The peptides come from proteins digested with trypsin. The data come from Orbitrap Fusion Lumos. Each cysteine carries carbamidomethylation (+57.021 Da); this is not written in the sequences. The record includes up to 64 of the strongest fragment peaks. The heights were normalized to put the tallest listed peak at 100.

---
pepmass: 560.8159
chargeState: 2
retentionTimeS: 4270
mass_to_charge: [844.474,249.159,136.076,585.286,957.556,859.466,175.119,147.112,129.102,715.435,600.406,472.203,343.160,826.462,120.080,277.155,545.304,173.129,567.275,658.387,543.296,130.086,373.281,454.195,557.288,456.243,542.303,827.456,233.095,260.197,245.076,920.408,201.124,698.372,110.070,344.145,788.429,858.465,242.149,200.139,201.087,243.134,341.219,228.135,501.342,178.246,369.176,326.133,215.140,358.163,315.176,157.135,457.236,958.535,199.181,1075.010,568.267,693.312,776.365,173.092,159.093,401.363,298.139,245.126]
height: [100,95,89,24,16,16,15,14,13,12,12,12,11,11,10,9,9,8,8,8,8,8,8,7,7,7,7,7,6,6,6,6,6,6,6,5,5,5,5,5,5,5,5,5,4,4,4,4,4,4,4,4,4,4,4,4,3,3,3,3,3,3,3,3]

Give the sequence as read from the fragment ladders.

The neutral mass of the precursor (m/z 560.8159, 2+) is 1119.617 Da.

y ladder, read from the C-terminal end, beginning with water plus a proton (19.018):
y1 147.112: +128.094 = K
y2 260.197: +113.085 = L/I
y3 373.281: +113.084 = L/I
y4 501.342: +128.061 = Q
y5 600.406: +99.064 = V
y6 715.435: +115.029 = D
y7 844.474: +129.039 = E
y8 957.556: +113.082 = L/I
MH+ minus the last y ion: 163.07 = Y

The match is the peptide YIEDVQLIK. Its calculated mass is 1119.618 Da. These steps cannot tell L from I.

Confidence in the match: 99%
What each peak is: 129.102 (y1-H2O), 130.086 (y1-NH3), 136.076 (Y immonium), 147.112 (y1), 200.139 (VQ-CO internal), 215.140 (IE-CO internal), 228.135 (VQ internal), 242.149 (QL internal), 243.134 (IE internal), 245.076 (ED internal), 249.159 (a2), 260.197 (y2), 277.155 (b2), 326.133 (EDV-H2O internal), 341.219 (VQL internal), 343.160 (DVQ internal), 344.145 (EDV internal), 358.163 (IED internal), 373.281 (y3), 456.243 (DVQL internal), 472.203 (EDVQ internal), 501.342 (y4), 600.406 (y5), 715.435 (y6), 826.462 (y7-H2O), 827.456 (y7-NH3), 844.474 (y7), 957.556 (y8)